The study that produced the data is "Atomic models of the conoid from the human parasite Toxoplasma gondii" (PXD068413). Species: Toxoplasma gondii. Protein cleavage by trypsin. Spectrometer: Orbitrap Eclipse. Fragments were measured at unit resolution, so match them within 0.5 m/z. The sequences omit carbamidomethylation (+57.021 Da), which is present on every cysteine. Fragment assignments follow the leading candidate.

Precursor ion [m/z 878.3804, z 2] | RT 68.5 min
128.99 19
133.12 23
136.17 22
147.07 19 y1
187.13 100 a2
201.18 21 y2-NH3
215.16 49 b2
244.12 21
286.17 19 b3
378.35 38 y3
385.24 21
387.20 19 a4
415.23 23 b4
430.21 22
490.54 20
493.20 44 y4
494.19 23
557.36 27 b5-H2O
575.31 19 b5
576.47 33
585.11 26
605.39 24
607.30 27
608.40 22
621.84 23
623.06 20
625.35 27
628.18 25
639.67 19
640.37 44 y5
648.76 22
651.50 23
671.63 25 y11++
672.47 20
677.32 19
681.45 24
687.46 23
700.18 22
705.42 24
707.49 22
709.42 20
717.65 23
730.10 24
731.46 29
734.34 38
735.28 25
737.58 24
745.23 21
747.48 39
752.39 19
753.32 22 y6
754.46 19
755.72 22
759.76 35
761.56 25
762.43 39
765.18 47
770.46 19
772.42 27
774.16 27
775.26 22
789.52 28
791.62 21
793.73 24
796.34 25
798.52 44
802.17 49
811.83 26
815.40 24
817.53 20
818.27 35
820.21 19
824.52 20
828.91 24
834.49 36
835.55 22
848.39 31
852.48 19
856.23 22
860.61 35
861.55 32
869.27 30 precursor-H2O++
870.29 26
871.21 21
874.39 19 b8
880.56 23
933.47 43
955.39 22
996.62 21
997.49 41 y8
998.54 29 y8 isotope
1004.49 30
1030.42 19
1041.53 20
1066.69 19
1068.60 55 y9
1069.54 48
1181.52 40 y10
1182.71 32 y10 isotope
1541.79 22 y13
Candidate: TIAECLADEIM(+15.99)N(+0.98)CAK [confident, 99%]
Mods: oxidation on M11 and deamidation on N12
Species: Toxoplasma gondii
Neutral mass: 1754.746 Da
Stretches of unproven order: T1-I2, C13-A14